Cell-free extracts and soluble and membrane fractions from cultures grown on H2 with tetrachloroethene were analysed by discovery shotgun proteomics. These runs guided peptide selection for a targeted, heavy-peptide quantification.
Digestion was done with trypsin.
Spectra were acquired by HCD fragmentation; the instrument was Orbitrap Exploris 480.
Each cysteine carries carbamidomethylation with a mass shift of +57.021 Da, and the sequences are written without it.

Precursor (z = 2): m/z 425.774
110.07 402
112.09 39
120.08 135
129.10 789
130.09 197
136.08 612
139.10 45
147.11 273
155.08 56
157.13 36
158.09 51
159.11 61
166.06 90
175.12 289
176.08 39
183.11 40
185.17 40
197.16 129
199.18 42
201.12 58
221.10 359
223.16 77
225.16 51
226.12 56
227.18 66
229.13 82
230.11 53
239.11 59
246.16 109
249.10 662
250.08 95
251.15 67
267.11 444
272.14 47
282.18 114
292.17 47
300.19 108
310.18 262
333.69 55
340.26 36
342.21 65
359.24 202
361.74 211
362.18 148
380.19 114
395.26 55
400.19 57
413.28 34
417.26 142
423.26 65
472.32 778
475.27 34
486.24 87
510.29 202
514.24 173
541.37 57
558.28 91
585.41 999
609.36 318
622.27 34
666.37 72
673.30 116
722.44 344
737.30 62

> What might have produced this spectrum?
#1 KLVSLYK - high, 99%

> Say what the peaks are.
y1 at 147.11, y2 at 310.18, y3 at 423.26, y4 at 510.29, y5 at 609.36, y6 at 722.44, b5 at 541.37, y1-H2O at 129.10, y1-NH3 at 130.09, y2-H2O at 292.17, b2-NH3 at 225.16, parent-NH3++ at 417.26, int LVS-H2O at 282.18, int LVS at 300.19, int LVSL at 413.28, imm Y at 136.08
Further peaks fit a co-eluting peptide: EHILLAR [z=2] - y1 at 175.12, y2 at 246.16, b2 at 267.11, y3 at 359.24, b3 at 380.19, y4 at 472.32, y5 at 585.41